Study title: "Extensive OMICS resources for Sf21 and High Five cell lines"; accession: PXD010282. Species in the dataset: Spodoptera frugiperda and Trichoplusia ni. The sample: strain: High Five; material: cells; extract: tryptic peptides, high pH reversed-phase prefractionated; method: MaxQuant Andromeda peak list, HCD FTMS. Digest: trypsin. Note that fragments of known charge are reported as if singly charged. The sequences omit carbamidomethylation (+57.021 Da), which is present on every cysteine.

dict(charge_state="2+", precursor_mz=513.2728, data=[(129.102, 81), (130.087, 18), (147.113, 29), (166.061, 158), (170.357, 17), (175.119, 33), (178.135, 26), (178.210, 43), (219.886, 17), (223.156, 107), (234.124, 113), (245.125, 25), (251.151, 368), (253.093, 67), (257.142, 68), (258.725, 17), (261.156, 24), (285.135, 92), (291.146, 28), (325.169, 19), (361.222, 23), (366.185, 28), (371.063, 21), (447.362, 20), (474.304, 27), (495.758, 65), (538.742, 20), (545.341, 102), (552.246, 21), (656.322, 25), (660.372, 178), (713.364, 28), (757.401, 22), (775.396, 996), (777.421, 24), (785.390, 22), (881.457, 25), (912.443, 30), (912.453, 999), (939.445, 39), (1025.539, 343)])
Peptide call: LHDDALVSR (99%)
Mods: none | Elemental formula: C43H72N14O15 | Calculated monoisotopic mass: 1024.5302 Da | Mass error: +0.9 ppm | Share of listed intensity explained: 75% | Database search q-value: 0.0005 | Protein's organism: Trichoplusia ni | Order taken from the database: V7-S8
What each peak is: [(175.12, "y1"), (223.16, "a2"), (245.13, "y2-NH3"), (251.15, "b2"), (253.09, "int(HD)"), (361.22, "y3"), (474.30, "y4"), (545.34, "y5"), (552.25, "b5"), (660.37, "y6"), (775.40, "y7"), (912.45, "y8"), (1025.54, "p")]